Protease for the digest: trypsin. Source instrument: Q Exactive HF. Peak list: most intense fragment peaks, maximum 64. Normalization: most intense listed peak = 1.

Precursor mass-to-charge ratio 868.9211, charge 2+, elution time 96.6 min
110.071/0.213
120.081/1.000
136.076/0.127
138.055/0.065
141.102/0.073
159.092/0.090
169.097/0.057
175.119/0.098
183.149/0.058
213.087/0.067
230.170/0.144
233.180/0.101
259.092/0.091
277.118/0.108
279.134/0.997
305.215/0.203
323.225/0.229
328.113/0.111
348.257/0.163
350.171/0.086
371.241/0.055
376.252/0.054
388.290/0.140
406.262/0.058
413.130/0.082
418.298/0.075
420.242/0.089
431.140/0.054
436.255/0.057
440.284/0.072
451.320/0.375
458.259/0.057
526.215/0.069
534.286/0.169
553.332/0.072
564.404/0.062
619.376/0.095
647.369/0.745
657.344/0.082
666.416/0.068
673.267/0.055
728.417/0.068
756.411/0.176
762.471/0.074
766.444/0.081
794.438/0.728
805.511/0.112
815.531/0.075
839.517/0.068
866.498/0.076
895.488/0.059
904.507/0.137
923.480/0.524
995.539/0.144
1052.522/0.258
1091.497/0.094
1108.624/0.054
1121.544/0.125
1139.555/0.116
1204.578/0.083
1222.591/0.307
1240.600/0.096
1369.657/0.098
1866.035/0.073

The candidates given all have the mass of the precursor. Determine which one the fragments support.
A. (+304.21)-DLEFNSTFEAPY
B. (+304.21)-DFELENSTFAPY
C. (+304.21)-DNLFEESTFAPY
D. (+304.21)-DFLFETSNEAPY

C, (+304.21)-DNLFEESTFAPY.

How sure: 99%
Assigned peaks: imm. F 120.08 | imm. Y 136.08 | int AP-CO 141.10 | int AP 169.10 | int EE 259.09 | int FE 277.12 | y2 279.13 | tag ion 305.22 | y3 350.17 | b1 420.24 | b2 534.29 | a3 619.38 | b3 647.37 | a4 766.44 | b4 794.44 | a5 895.49 | b5 923.48 | b6 1052.52 | b7-H2O 1121.54 | b7 1139.56 | b8-H2O 1222.59 | b8 1240.60 | b9-H2O 1369.66